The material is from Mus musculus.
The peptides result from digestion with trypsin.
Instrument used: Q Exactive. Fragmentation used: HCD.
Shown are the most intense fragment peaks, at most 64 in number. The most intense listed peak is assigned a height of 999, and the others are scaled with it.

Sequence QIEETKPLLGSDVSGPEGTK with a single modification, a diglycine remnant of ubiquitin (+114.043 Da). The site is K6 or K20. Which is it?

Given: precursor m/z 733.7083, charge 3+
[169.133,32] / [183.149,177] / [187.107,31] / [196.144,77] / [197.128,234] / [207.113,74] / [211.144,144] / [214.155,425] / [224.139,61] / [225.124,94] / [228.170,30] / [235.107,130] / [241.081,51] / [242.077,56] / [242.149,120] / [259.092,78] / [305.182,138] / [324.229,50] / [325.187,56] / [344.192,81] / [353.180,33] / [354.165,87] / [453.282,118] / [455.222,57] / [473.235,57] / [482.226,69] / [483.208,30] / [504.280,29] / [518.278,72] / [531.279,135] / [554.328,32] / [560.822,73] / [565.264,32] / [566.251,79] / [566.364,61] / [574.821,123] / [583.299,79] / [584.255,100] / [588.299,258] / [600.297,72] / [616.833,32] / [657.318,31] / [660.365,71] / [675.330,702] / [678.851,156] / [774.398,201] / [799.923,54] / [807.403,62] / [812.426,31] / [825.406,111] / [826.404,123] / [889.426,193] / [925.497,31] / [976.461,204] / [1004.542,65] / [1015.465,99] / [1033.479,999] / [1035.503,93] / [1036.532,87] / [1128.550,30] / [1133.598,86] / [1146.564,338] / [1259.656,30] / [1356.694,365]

Position of the modification: K6. Written out: QIEETK[+114.0429]PLLGSDVSGPEGTK. The observation of y7 at 675.330, y11 at 1033.479 and y14 at 1356.694 is consistent with K6 and inconsistent with K20.

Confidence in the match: 99%
Peak annotations:
m/z 183.149: int(PL-28)
m/z 187.107: int(VS)
m/z 211.144: int(PL)
m/z 214.155: a2
m/z 224.139: b2-18
m/z 225.124: b2-17
m/z 241.081: int(EE-18)
m/z 242.149: b2
m/z 259.092: int(EE)
m/z 305.182: y3
m/z 324.229: int(PLL)
m/z 344.192: int(TK[+114.0429])
m/z 353.180: b3-18
m/z 354.165: b3-17
m/z 453.282: int(K[+114.0429]PL)
m/z 455.222: int(ETK[+114.0429]-18)
m/z 473.235: int(ETK[+114.0429])
m/z 482.226: b4-18
m/z 483.208: b4-17
m/z 518.278: b8-18(2+)
m/z 531.279: y5
m/z 554.328: int(TK[+114.0429]PL)
m/z 566.364: int(K[+114.0429]PLL)
m/z 574.821: b9-18(2+)
m/z 584.255: b5-17
m/z 588.299: y6
m/z 657.318: y7-18
m/z 675.330: y7
m/z 678.851: y14(2+)
m/z 774.398: y8
m/z 799.923: y15(2+)
m/z 825.406: b6-18
m/z 889.426: y9
m/z 976.461: y10
m/z 1015.465: y11-18
m/z 1033.479: y11
m/z 1036.532: b8-17
m/z 1128.550: y12-18
m/z 1146.564: y12
m/z 1259.656: y13
m/z 1356.694: y14